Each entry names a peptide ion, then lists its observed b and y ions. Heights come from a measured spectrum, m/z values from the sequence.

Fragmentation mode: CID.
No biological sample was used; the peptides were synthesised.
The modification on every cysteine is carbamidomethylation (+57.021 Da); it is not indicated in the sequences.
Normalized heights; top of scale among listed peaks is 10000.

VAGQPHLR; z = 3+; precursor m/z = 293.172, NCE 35
389.720 = 10000 <y(7)^2>, 354.201 = 6899 <y(6)^2>, 171.113 = 1400 <b(2)>, 261.661 = 600 <y(4)^2>, 522.315 = 600 <y(4)>,
288.203 = 100 <y(2)>

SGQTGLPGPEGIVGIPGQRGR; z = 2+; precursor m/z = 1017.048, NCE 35
1109.654 = 10000 <y(11)>, 745.415 = 8174 <y(15)^2>, 670.374 = 4087 <y(6)>, 1489.823 = 2903 <y(15)>, 801.957 = 2366 <y(16)^2>,
1363.722 = 2366 <b(15)>, 880.992 = 2258 <y(18)^2>, 555.331 = 2151 <y(11)^2>, 830.468 = 1827 <y(17)^2>, 924.442 = 1613 <b(10)>,
840.480 = 1505 <y(8)>, 783.458 = 1183 <y(7)>, 939.548 = 968 <y(9)>, 1858.977 = 968 <b(20)>, 668.378 = 860 <y(13)^2>,
945.021 = 860 <y(19)^2>, 1193.616 = 860 <b(13)>, 1801.956 = 753 <b(19)>, 544.273 = 645 <b(6)>, 619.852 = 645 <y(12)^2>,
696.889 = 645 <y(14)^2>, 1094.548 = 645 <b(12)>, 1335.749 = 645 <y(13)>, 1392.771 = 645 <y(14)>, 973.532 = 538 <y(20)^2>,
981.464 = 430 <b(11)>, 1250.638 = 430 <b(14)>, 431.188 = 323 <b(5)>, 516.300 = 323 <y(4)>, 901.481 = 323 <b(19)^2>,
1052.632 = 323 <y(10)>, 388.242 = 215 <y(3)>, 698.347 = 215 <b(8)>, 795.400 = 215 <b(9)>, 1602.907 = 215 <y(16)>,
1238.696 = 107 <y(12)>, 1517.796 = 107 <b(17)>

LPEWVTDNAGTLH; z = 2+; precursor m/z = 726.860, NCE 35
828.385 = 10000 <y(8)>, 670.318 = 8701 <y(12)^2>, 927.453 = 6499 <y(9)>, 1113.532 = 3799 <y(10)>, 625.334 = 2400 <b(5)>,
498.267 = 2300 <y(5)>, 612.310 = 2300 <y(6)>, 1242.575 = 1700 <y(11)>, 526.266 = 1300 <b(4)>, 841.409 = 1200 <b(7)>,
340.187 = 1000 <b(3)>, 427.230 = 1000 <y(4)>, 1297.642 = 900 <b(12)>, 269.161 = 400 <y(2)>, 414.696 = 400 <y(8)^2>,
1184.558 = 400 <b(11)>, 370.208 = 300 <y(3)>, 955.452 = 300 <b(8)>, 1026.489 = 300 <b(9)>, 1083.510 = 300 <b(10)>,
557.270 = 200 <y(10)^2>, 211.144 = 100 <b(2)>, 464.230 = 100 <y(9)^2>, 1339.628 = 100 <y(12)>

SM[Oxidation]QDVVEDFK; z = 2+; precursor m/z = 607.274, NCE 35
979.473 = 10000 <y(8)>, 538.251 = 7402 <y(4)>, 637.319 = 7100 <y(5)>, 577.229 = 5698 <b(5)>, 920.367 = 5298 <b(8)>,
294.181 = 5098 <y(2)>, 851.415 = 4099 <y(7)>, 409.208 = 3999 <y(3)>, 478.160 = 3501 <b(4)>, 235.075 = 3401 <b(2)>,
676.297 = 2700 <b(6)>, 1067.435 = 2600 <b(9)>, 736.388 = 2300 <y(6)>, 805.340 = 2100 <b(7)>, 363.133 = 1600 <b(3)>,
490.240 = 1200 <y(8)^2>, 426.211 = 400 <y(7)^2>, 368.697 = 300 <y(6)^2>, 319.163 = 200 <y(5)^2>

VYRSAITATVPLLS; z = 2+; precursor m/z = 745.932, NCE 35
1062.594 = 10000 <b(10)>, 429.271 = 4299 <y(4)>, 690.393 = 1600 <b(6)>, 693.411 = 1500 <b(13)^2>, 963.526 = 800 <b(9)>,
636.869 = 700 <b(12)^2>, 862.478 = 600 <b(8)>, 528.339 = 500 <y(5)>, 801.472 = 400 <y(8)>, 1272.731 = 400 <b(12)>,
531.801 = 300 <b(10)^2>, 629.387 = 300 <y(6)>, 700.424 = 300 <y(7)>, 791.441 = 300 <b(7)>, 580.327 = 200 <b(11)^2>,
614.867 = 200 <y(12)^2>, 696.398 = 200 <y(13)^2>, 577.309 = 100 <b(5)>

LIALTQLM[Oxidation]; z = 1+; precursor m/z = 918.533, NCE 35
753.487 = 10000 <b(7)>, 640.403 = 7002 <b(6)>, 692.365 = 3999 <y(6)>, 508.244 = 3000 <y(4)>, 621.328 = 2300 <y(5)>,
407.196 = 1100 <y(3)>, 512.344 = 900 <b(5)>, 411.297 = 600 <b(4)>, 279.137 = 500 <y(2)>, 298.213 = 300 <b(3)>,
805.449 = 200 <y(7)>

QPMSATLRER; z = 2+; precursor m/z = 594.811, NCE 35
1014.504 = 10000 <b(9)>, 482.256 = 8569 <y(8)^2>, 507.755 = 7144 <b(9)^2>, 530.782 = 5713 <y(9)^2>, 175.119 = 4285 <y(1)>,
443.234 = 2856 <b(8)^2>, 573.347 = 2856 <y(4)>, 832.464 = 2856 <y(7)>, 963.504 = 2856 <y(8)>, 304.162 = 1428 <y(2)>,
416.735 = 1428 <y(7)^2>